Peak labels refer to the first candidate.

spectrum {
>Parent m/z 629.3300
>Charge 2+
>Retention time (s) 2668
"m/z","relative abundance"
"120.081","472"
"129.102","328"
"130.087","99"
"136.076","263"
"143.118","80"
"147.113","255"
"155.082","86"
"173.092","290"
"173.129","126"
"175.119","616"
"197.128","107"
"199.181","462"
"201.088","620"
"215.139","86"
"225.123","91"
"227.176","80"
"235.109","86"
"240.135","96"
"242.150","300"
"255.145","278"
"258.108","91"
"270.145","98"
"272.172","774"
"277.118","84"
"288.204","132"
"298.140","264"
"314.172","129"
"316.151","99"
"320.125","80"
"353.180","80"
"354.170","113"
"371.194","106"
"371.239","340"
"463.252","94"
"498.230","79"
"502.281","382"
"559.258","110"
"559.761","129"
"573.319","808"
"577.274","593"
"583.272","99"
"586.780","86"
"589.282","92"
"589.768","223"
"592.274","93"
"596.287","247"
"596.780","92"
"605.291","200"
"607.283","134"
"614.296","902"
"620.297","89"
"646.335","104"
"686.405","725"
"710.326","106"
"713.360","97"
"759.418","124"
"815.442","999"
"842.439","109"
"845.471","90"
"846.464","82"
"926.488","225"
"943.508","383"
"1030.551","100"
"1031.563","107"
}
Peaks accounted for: 175.12 y1 +R; 272.17 y2 +P; 371.24 y3 +V; 502.28 y4 +M; 573.32 y5 +A; 686.41 y6 +L; 815.44 y7 +E; 943.51 y8 +Q; 201.09 b2 +AE; 314.17 b3 +I; 255.15 y2-NH3; 463.25 y8-H2O²⁺; 173.09 a2; 197.13 int. VP; 242.15 int. IQ; 258.11 int. QE; 353.18 int. EIQ-H2O; 371.19 int. EIQ
Likeliest peptide: AEIQELAMVPR isolated at M+1
Reliability: 70%
Not ruled out: AEIQ(deam)ELAMVPR, 20%
Deamidation and a 13C precursor both add about 1 Da.
Taxon: Homo sapiens

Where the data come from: The sample was prepared from Homo sapiens. The proteins were cleaved with trypsin. Fragmentation | HCD.